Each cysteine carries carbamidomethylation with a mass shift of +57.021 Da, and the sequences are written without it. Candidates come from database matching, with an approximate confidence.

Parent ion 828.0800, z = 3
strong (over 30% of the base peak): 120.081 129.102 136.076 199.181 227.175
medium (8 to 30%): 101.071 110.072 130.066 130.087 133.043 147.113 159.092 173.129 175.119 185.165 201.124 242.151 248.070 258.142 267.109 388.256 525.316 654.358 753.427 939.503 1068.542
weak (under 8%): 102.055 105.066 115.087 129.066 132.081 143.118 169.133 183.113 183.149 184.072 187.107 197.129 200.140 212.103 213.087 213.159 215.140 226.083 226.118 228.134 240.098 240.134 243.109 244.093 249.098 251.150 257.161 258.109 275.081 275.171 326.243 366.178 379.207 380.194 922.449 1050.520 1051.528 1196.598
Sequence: ILVSCNNQQDLQEWVEHLQK with an M+1 precursor (high)
PTMs: only the fixed ones
Calculated mass: 2480.2118 Da
Bond coverage: 11 of 19
Taxon: Homo sapiens
Measured neutral mass: 2481.218 Da (M+1 peak)
Fragment matches: 101.071 immonium Q, 102.055 immonium E, 110.072 immonium H, 129.102 y1-18, 130.087 y1-17, 133.043 immonium C(cam), 147.113 y1, 159.092 immonium W, 185.165 int. LV-28, 187.107 int. VS, 199.181 a2, 213.159 int. LV, 227.175 b2, 240.098 int. QE-18, 242.151 int. LQ, 243.109 int. NQ, 244.093 int. QD, 248.070 int. SC, 249.098 int. EH-18, 251.150 int. HL, 257.161 y2-18, 258.109 int. QE, 258.142 y2-17, 267.109 int. EH, 275.081 int. CN, 275.171 y2, 326.243 b3, 366.178 int. VEH, 379.207 int. HLQ, 380.194 int. EHL, 388.256 y3, 525.316 y4, 654.358 y5, 753.427 y6, 939.503 y7, 1051.528 y8-17, 1068.542 y8, 1196.598 y9

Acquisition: The sample is from Homo sapiens. The digestion used trypsin. Precursors were fragmented using HCD.